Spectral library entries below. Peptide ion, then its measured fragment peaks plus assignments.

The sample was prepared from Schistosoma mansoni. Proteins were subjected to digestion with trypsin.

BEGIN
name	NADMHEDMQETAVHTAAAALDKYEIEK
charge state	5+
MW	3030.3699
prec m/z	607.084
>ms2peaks
213.087, 7
215.140, 5
219.080, 6
231.098, 4
237.135, 8
239.096, 6
239.114, 8
240.135, 8
241.082, 6
244.130, 6 [int. TAA]
258.109, 4
258.146, 20 [y2-H2O]
274.119, 38
276.156, 26 [y2]
302.114, 92
303.503, 6
312.390, 5
382.138, 6 [int. HED]
384.133, 10 [int. DMH]
389.241, 17 [y3]
392.663, 7
392.694, 14
401.183, 56
513.177, 15 [int. DMHE]
515.271, 6
518.285, 15 [y4]
528.256, 8
529.230, 5
535.160, 10
555.419, 5
567.412, 5
585.275, 80
592.423, 5
613.188, 5
628.205, 14
664.208, 8
681.346, 48 [y5]
698.357, 76
709.222, 6
737.222, 26
739.469, 8
754.250, 36
779.230, 33
780.909, 10
796.263, 9 [b7-NH3]
809.443, 11 [y6]
811.444, 49
812.446, 100
813.283, 11 [b7]
830.942, 6
860.266, 7
885.287, 10
910.513, 21
911.513, 49
924.469, 75 [y7]
1037.545, 36 [y8]
1108.594, 17 [y9]
1179.624, 12 [y10]
1250.650, 10 [y11]
1319.845, 8
1321.700, 11 [y12]
1422.741, 9 [y13]
1570.631, 74
1570.895, 21
END
P(correct): 0.99

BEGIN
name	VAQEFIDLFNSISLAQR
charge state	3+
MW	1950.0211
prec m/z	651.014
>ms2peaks
136.073, 27
143.118, 16 [a2]
147.113, 11
149.023, 6
158.092, 4 [y1-NH3]
159.113, 5
171.113, 13 [b2]
173.128, 18 [int. SI-CO]
175.119, 29 [y1]
183.113, 5 [int. SI-H2O]
183.149, 4
201.123, 29 [int. SI]
213.087, 4
215.139, 6
229.118, 17
233.164, 8 [int. FI-CO]
244.092, 4
244.165, 8
251.149, 8
258.107, 5 [int. QE]
258.145, 4
261.158, 5 [int. FI]
262.118, 5 [int. FN]
286.149, 9 [y2-NH3]
299.171, 9 [b3]
303.176, 6 [y2]
317.175, 9
325.186, 7
329.145, 6 [int. AQE]
331.169, 15
345.165, 4
355.069, 23
357.180, 4
359.028, 9
374.212, 11 [y3]
376.187, 13 [int. FID]
386.183, 4
388.147, 4
399.197, 11
403.155, 5
403.210, 8
414.196, 4
416.226, 4
465.207, 4
487.296, 15 [y4]
493.202, 10
568.346, 14
574.329, 100 [y5]
589.294, 13
629.309, 4
639.385, 5
660.330, 19
687.417, 20 [y6]
689.325, 4
774.441, 30 [y7]
802.406, 16
869.470, 7
871.464, 8 [y8-NH3]
888.493, 24 [y8]
889.483, 9
936.463, 8
1035.554, 5 [y9]
1077.543, 4
1198.607, 5
END
P(correct): 0.99

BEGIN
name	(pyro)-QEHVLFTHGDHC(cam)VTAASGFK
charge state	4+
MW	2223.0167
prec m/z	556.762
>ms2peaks
156.076, 6
166.050, 8
173.092, 4 [int. TA]
175.057, 4
175.119, 16
181.098, 4
183.077, 14
183.149, 23
185.166, 4
186.088, 4
198.087, 6
200.103, 25
215.139, 7
223.071, 4 [b2-H2O]
232.111, 10
237.123, 33
238.313, 6
243.134, 9
259.093, 4
267.109, 4 [int. EH]
276.170, 5 [y2-H2O]
290.186, 5
294.181, 14 [y2]
310.114, 5 [int. HGD]
345.223, 7
350.146, 9 [a3]
351.203, 20 [y3]
372.177, 7
378.141, 86 [b3]
393.873, 5
393.902, 7
399.166, 4
434.199, 4
436.659, 4
438.234, 32 [y4]
447.174, 6 [int. HGDH]
449.214, 30 [a4]
477.209, 55 [b4]
509.271, 34 [y5]
563.302, 4
580.309, 37 [y6]
590.294, 45 [b5]
597.265, 6
639.309, 28
659.326, 37
681.356, 100 [y7]
705.099, 5
734.349, 16
737.361, 14 [b6]
752.392, 8
773.419, 10
780.427, 11 [y8]
808.373, 5
825.055, 5
849.443, 45
863.396, 29
999.467, 5
1000.451, 25
1036.501, 6
1081.045, 6
1085.139, 6
1147.513, 27 [b10]
1575.545, 38
1977.498, 7
END
P(correct): 0.99

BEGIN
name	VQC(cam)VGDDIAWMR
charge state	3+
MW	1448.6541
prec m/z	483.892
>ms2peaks
110.072, 12
112.647, 2
116.071, 3
117.103, 5
120.081, 34
129.102, 19
130.066, 2
130.086, 4
132.081, 5
133.043, 5 [imm. C(cam)]
136.076, 11
147.113, 7
158.093, 8 [y1-NH3]
167.092, 2
169.097, 3
170.060, 2
173.056, 4 [int. GD]
173.129, 10
174.070, 2
175.119, 28 [y1]
187.087, 2
187.145, 4
197.129, 3
198.183, 14
201.123, 4
203.103, 2
207.113, 8
211.109, 4 [b2-NH3]
213.087, 2
215.085, 2
221.129, 2
228.134, 17 [b2]
230.129, 2 [int. AW-CO]
232.112, 18 [int. C(cam)V-CO]
258.124, 9 [int. AW]
260.106, 10 [int. C(cam)V]
288.083, 3 [int. GDD]
289.134, 9 [y2-NH3]
294.183, 2
297.157, 11
303.500, 2
306.160, 20 [y2]
317.129, 2 [int. C(cam)VG]
317.176, 15
326.172, 2
343.144, 2
347.228, 2
387.150, 2 [int. VGDD]
388.165, 26 [b3]
396.225, 12
432.157, 3 [int. C(cam)VGD]
458.332, 2
475.215, 2 [y3-NH3]
487.234, 4 [b4]
492.239, 57 [y3]
521.274, 2
547.181, 18
560.214, 2
563.276, 100 [y4]
676.361, 6 [y5]
774.306, 7 [b7]
779.404, 2
919.152, 2
1080.796, 3
END
P(correct): 0.99